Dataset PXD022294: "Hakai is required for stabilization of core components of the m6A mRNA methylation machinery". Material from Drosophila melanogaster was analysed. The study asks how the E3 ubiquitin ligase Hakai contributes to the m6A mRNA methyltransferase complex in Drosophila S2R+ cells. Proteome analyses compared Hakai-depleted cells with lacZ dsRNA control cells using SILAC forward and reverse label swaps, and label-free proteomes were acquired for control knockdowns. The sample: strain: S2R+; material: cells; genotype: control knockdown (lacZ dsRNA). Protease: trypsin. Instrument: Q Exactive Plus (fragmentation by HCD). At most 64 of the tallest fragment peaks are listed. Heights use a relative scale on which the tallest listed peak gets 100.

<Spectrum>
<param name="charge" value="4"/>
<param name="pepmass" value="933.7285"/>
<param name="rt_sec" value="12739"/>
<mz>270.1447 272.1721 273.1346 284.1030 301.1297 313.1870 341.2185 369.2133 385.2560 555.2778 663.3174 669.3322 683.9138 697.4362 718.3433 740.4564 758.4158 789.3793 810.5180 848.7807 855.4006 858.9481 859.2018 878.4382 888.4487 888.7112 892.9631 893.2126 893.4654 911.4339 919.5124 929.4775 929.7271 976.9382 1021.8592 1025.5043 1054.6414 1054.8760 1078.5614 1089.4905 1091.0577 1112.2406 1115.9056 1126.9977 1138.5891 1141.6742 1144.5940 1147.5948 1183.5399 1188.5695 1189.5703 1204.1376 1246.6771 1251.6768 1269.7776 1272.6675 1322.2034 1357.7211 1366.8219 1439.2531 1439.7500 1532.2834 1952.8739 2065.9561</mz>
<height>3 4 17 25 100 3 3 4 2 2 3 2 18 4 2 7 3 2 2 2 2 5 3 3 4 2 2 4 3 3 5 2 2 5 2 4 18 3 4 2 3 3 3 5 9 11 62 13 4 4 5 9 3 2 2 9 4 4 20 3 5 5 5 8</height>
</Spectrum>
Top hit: YHPTAVGEYAVHILC(+125.05)DNEDIPKSPFIAQILPR, confident
PTMs: N-ethylmaleimide on C15 | Calculated mass: 3730.8818 Da | Mass error: +0.8 ppm | Backbone bonds with an ion: 23 of 31 | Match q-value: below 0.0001 | Species: Drosophila melanogaster | Observed mass: 3730.885 Da
Annotated peaks:
  272.1721 y2
  385.2560 y3
  697.4362 y6
  810.5180 y7
  1054.6414 y9
  1141.6742 y10
  1269.7776 y11
  1366.8219 y12
  683.9138 y12^2
  740.4564 y13^2
  919.5124 y16^2
  1091.0577 y18^2
  1147.5948 y19^2
  1204.1376 y20^2
  1272.6675 y21^2
  848.7807 y21^3
  1322.2034 y22^2
  1357.7211 y23^2
  1439.2531 y24^2
  1532.2834 y26^2
  1021.8592 y26^3
  1054.8760 y27^3
  1078.5614 y28^3
  1112.2406 y29^3
  1144.5940 y30^3
  892.9631 y31^4
  301.1297 b2
  669.3322 b6
  855.4006 b8
  1089.4905 b10
  1188.5695 b11
  663.3174 b12^2
  1126.9977 b19^2
  1183.5399 b20^2
  1138.5891 y19-18^2
  273.1346 a2
  929.4775 precursor-17^4
  270.1447 int(PTA)
  313.1870 int(PKS)
  369.2133 int(PTAV)
  555.2778 int(PTAVGE)
  893.2126 y31^4 iso1
  893.4654 y31^4 iso2
  929.7271 precursor-17^4 iso1
  1189.5703 b11 iso1
  1439.7500 y24^2 iso1